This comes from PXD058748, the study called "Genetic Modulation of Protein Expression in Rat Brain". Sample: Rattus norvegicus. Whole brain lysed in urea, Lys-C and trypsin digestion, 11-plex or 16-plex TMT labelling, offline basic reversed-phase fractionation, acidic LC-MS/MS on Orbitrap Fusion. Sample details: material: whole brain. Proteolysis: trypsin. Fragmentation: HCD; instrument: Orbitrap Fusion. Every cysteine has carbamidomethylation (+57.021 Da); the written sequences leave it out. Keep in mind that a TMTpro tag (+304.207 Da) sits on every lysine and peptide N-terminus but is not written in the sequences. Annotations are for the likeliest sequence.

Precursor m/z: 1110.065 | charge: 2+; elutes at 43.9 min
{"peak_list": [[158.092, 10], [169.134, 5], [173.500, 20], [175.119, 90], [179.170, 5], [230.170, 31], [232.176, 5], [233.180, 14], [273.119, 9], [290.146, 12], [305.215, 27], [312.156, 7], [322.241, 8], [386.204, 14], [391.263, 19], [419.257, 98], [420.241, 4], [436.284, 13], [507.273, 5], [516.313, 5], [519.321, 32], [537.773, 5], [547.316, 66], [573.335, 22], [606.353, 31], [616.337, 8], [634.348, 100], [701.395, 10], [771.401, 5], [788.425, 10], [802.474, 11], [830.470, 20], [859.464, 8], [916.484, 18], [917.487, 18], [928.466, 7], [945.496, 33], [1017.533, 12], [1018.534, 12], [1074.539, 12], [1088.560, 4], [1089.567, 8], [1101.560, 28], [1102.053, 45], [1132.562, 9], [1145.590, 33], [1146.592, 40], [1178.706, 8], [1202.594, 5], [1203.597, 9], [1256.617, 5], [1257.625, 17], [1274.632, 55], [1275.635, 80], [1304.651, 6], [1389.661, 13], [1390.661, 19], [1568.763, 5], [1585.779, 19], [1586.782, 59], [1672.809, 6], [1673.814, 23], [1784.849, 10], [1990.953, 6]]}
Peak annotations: 175.12: y1 +R, 290.15: y2 +D, 516.31: y4 +LL, 573.34: y5 +G, 701.40: y6 +Q, 788.43: y7 +S, 859.46: y8 +A, 916.48: y9 +G, 1017.53: y10 +T, 1088.56: y11 +A, 1145.59: y12 +G, 1274.63: y13 +E, 1389.66: y14 +D, 1585.78: y16 +PV, 1672.81: y17 +S, 419.26: b1 +N, 547.32: b2 +Q, 634.35: b3 +S, 830.47: b5 +PV, 945.50: b6 +D, 1074.54: b7 +E, 1202.59: b9 +GA, 158.09: y1-NH3, 273.12: y2-NH3, 386.20: y3-NH3, 771.40: y7-NH3, 1256.62: y13-H2O, 1568.76: y16-NH3, 616.34: b3-H2O, 928.47: b6-NH3, 391.26: a1, 519.32: a2, 606.35: a3, 802.47: a5, 1101.56: precursor-NH3 2+, 312.16: int PVD, 305.22: intact tag, 917.49: y9 13C, 1018.53: y10 13C, 1102.05: precursor-NH3 2+ 13C, 1146.59: y12 13C, 1275.64: y13 13C, 1390.66: y14 13C
Hits:
* NQSPVDEGATGASQGLLDR, very high, 99%
Formula: C85[13C]7H152N26[15N]2O35; Monoisotopic mass: 2218.1150 Da; Intensity explained: 80%; Backbone bonds with an ion: 16 of 18; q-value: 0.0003; Species: Rattus norvegicus; Neutral mass: 2218.115 Da